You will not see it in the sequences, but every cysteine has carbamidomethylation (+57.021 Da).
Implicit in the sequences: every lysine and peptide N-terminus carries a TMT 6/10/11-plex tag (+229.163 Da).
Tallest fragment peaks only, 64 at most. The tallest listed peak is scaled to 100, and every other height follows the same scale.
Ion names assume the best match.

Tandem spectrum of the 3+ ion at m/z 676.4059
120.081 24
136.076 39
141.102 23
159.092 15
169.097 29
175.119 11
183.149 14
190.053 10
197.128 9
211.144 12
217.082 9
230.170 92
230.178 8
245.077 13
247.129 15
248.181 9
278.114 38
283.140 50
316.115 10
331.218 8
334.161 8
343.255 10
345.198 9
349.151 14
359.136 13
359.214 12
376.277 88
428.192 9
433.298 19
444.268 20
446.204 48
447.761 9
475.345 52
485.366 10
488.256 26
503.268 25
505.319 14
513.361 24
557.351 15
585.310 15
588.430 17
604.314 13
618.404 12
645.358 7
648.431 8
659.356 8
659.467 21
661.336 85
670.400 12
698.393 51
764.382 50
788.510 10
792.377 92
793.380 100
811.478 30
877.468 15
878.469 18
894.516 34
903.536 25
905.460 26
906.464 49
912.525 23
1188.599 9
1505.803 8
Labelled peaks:
376.277  y1
475.345  y2
588.430  y3
659.467  y4
788.510  y5
903.536  y6
359.214  b1
488.256  b2
585.310  b3
698.393  b4
811.478  b5
912.525  b6
894.516  b6-H2O
331.218  a1
670.400  precursor-H2O^3+
316.115  internal-DEA
230.170  tag ion
Leading candidate: EEPILTLVDEAIVK
How sure: 0.99
Alternative assignments: n/a
Calculated mass: 2026.1968 Da
Mass error: -0.4 ppm
Share of listed intensity explained: 33%
Cleavages seen: 12 of 13
Source protein: Protein kinase C epsilon type (Prkce, P09216)
Residues: 705-718
Observed mass: 2026.196 Da

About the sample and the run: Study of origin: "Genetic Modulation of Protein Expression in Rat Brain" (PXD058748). The biological source of the sample is Rattus norvegicus. The sample: material: whole brain. Peptides were produced with trypsin as the protease. Instrument: Orbitrap Fusion; fragmentation: HCD.